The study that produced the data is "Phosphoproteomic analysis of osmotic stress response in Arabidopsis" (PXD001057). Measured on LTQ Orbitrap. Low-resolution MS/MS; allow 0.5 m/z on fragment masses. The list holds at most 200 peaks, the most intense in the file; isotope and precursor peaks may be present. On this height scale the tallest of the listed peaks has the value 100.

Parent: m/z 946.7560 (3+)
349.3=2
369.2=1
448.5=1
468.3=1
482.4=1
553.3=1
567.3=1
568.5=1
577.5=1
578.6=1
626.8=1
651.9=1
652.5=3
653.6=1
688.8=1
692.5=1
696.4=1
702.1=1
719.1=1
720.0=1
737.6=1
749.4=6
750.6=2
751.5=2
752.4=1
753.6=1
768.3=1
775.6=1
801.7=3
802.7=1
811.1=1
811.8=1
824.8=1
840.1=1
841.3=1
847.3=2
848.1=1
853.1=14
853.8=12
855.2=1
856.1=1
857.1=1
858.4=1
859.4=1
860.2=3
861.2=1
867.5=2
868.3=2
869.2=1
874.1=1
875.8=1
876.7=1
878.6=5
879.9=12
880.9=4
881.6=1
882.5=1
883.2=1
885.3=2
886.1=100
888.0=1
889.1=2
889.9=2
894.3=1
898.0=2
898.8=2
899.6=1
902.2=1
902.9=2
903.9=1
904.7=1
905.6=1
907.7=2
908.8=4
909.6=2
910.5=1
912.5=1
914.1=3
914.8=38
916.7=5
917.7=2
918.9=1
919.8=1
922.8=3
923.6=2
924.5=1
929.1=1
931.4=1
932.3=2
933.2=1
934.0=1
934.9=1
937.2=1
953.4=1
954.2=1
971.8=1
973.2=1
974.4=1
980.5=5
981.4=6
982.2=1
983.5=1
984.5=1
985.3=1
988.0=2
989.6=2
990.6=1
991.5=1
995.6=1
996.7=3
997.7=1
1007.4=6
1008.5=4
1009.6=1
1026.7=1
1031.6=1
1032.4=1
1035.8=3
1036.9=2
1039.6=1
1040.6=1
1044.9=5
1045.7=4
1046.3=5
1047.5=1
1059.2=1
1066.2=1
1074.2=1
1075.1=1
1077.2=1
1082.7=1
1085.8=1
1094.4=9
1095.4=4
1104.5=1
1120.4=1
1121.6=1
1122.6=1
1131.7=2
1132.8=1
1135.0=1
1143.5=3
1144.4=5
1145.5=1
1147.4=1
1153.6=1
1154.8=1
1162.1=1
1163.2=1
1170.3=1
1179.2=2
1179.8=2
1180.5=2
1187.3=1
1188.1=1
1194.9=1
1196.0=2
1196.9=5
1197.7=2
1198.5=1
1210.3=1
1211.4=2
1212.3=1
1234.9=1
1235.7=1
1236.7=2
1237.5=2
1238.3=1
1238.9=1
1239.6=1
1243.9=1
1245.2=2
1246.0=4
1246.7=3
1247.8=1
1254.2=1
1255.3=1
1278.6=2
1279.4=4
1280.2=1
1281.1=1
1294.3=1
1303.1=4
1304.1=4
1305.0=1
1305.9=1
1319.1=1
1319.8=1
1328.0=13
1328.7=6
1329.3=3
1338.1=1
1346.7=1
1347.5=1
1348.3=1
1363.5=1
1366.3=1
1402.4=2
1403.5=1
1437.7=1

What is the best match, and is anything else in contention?
1) LAPAEAVVEDNQKAS(+79.97)DIEEGDEVDSK (99%)

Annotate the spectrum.
- b7+, 652.5
- b7+ isotope, 653.6
- y7+, 749.4
- y7+ isotope, 750.6
- b8+, 751.5
- b8+ isotope, 752.4
- y14++, 801.7
- y24-H3PO4+++ or y23+++, 853.1
- y8+, 878.6
- b17++, 916.7
- b18-H3PO4++, 932.3
- b19-H3PO4++, 996.7
- y9+, 1007.4
- y9+ isotope, 1008.5
- y19++, 1094.4
- b21++, 1131.7
- y20++, 1143.5
- y21++, 1179.2
- b23-H3PO4++, 1196.9
- b24++, 1303.1
- y24++, 1328.0

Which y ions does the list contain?
y7, y8, y9, y14, y19, y20, y21 and y24.

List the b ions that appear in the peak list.
b7, b8, b17, b21 and b24.

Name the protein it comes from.
Nuclear pore complex protein NUP50A (NUP50A, Q9C829), residues 100 to 125.